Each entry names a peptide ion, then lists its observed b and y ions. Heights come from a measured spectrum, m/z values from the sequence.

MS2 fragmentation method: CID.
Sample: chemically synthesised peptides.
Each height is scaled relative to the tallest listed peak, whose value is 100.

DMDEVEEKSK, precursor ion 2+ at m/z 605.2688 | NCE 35
234.145,10 (y2)
247.075,15 (b2)
360.200,1 (y6 2+)
362.102,35 (b3)
362.240,35 (y3)
424.722,8 (y7 2+)
482.235,50 (y8 2+)
491.144,52 (b4)
491.282,52 (y4)
532.216,2 (b9 2+)
547.755,100 (y9 2+)
590.213,15 (b5)
620.325,47 (y5)
719.255,59 (b6)
719.393,59 (y6)
848.298,52 (b7)
848.436,52 (y7)
963.463,66 (y8)
976.393,2 (b8)
1063.425,9 (b9)
1094.503,1 (y9)

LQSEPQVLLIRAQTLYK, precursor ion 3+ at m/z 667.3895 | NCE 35
212.134,1 (y3 2+)
242.150,6 (b2)
310.176,1 (y2)
329.182,1 (b3)
423.260,1 (y3)
440.256,2 (y7 2+)
458.225,2 (b4)
524.308,1 (y4)
553.340,1 (y9 2+)
555.277,1 (b5)
639.382,2 (b11 2+)
652.366,1 (y5)
659.416,1 (y11 2+)
683.336,1 (b6)
723.404,1 (y6)
723.446,1 (y12 2+)
771.972,23 (y13 2+)
782.404,1 (b7)
789.454,1 (b14 2+)
836.493,10 (y14 2+)
880.009,100 (y15 2+)
895.488,1 (b8)
927.528,1 (b16 2+)
944.039,2 (y16 2+)
992.589,1 (y8)
1008.572,1 (b9)
1105.673,1 (y9)
1121.656,1 (b10)
1218.757,1 (y10)
1277.758,1 (b11)
1317.825,1 (y11)

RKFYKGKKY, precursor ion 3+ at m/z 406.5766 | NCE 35
155.592,1 (y2 2+)
182.081,12 (y1)
248.150,1 (y4 2+)
285.203,1 (b2)
298.171,2 (b4 2+)
310.176,31 (y2)
312.197,5 (y5 2+)
362.219,51 (b5 2+)
390.729,2 (b6 2+)
432.272,3 (b3)
438.271,1 (y3)
454.777,49 (b7 2+)
467.263,4 (y7 2+)
495.293,28 (y4)
518.824,100 (b8 2+)
531.311,4 (y8 2+)
595.335,13 (b4)
623.388,4 (y5)
723.430,6 (b5)
780.452,2 (b6)
786.451,1 (y6)
908.547,1 (b7)
933.519,1 (y7)

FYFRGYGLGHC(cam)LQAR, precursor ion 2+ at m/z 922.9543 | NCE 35
311.139,6 (b2)
374.215,4 (y3)
421.208,2 (y7 2+)
446.211,1 (b7 2+)
458.207,4 (b3)
477.751,2 (y8 2+)
487.299,13 (y4)
502.753,1 (b8 2+)
506.261,4 (y9 2+)
531.264,3 (b9 2+)
599.793,8 (b10 2+)
614.309,31 (b4)
616.304,7 (y11 2+)
647.329,29 (y5)
671.330,10 (b5)
679.809,17 (b11 2+)
694.354,11 (y12 2+)
736.351,14 (b12 2+)
767.888,13 (y13 2+)
784.388,22 (y6)
800.380,46 (b13 2+)
834.393,15 (b6)
835.898,20 (b14 2+)
841.410,54 (y7)
849.420,6 (y14 2+)
891.415,30 (b7)
954.494,16 (y8)
1004.499,21 (b8)
1011.515,42 (y9)
1061.520,24 (b9)
1174.579,19 (y10)
1198.579,33 (b10)
1231.600,100 (y11)
1358.610,5 (b11)
1471.694,11 (b12)
1599.753,5 (b13)
1670.790,21 (b14)
1697.833,2 (y14)

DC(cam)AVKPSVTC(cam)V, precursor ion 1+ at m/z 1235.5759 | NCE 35
347.102,5 (b3)
379.165,3 (y3)
446.170,16 (b4)
478.233,2 (y4)
565.265,2 (y5)
574.265,2 (b5)
662.318,90 (y6)
671.318,5 (b6)
758.350,8 (b7)
790.413,76 (y7)
857.419,24 (b8)
889.481,13 (y8)
958.466,13 (b9)
960.518,12 (y9)
1118.497,17 (b10)
1120.549,100 (y10)

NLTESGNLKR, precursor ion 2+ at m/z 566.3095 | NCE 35
175.119,7 (y1)
228.134,19 (b2)
294.185,2 (y5 2+)
303.214,4 (y2)
329.182,7 (b3)
337.701,6 (y6 2+)
402.222,4 (y7 2+)
416.298,4 (y3)
452.746,71 (y8 2+)
458.225,4 (b4)
479.254,2 (b9 2+)
509.288,28 (y9 2+)
530.341,6 (y4)
545.257,7 (b5)
587.362,23 (y5)
602.278,1 (b6)
674.394,54 (y6)
716.321,1 (b7)
803.437,57 (y7)
829.405,6 (b8)
904.485,100 (y8)
957.500,3 (b9)
1017.569,1 (y9)

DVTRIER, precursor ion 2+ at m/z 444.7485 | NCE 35
175.119,15 (y1)
215.103,2 (b2)
287.177,2 (y4 2+)
293.171,1 (b5 2+)
304.162,2 (y2)
316.150,1 (b3)
337.701,2 (y5 2+)
387.235,100 (y6 2+)
417.246,9 (y3)
472.251,2 (b4)
573.347,8 (y4)
585.336,3 (b5)
674.394,2 (y5)
714.378,17 (b6)
773.463,1 (y6)